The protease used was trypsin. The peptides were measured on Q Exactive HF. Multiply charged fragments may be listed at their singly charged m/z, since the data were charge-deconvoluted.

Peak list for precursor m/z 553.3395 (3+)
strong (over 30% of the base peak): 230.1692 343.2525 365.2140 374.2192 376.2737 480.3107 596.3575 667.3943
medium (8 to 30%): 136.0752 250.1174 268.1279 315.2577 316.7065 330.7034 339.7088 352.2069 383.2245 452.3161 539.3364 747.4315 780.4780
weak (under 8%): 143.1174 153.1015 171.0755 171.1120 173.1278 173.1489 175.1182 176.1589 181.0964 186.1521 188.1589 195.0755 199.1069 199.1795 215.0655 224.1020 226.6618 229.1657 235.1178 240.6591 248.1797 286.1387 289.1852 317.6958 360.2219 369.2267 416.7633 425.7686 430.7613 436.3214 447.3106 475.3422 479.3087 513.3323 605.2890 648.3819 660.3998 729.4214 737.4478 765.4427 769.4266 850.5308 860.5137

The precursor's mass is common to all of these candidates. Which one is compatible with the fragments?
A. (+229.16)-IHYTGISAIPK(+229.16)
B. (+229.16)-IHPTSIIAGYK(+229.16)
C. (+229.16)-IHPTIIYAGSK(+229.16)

B fits best.

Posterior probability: 99%
Peak annotations: y1 at 376.27, y2 at 539.34, y3 at 596.36, y4 at 667.39, y5 at 780.48, b1 at 343.25, b2 at 480.31, b2 2+ at 240.66, b3 2+ at 289.19, b4 2+ at 339.71, b5 at 765.44, b5 2+ at 383.22, b4-H2O at 660.40, b4-H2O 2+ at 330.70, b5-H2O at 747.43, b5-H2O 2+ at 374.22, b6-H2O at 860.51, b6-H2O 2+ at 430.76, a1 at 315.26, a2 at 452.32, a5 at 737.45, internal PT-CO at 171.11, internal PT-H2O at 181.10, internal PT at 199.11, internal HP at 235.12, internal PTS-H2O at 268.13, internal PTS at 286.14, imm(Y) at 136.08, cleaved tag at 230.17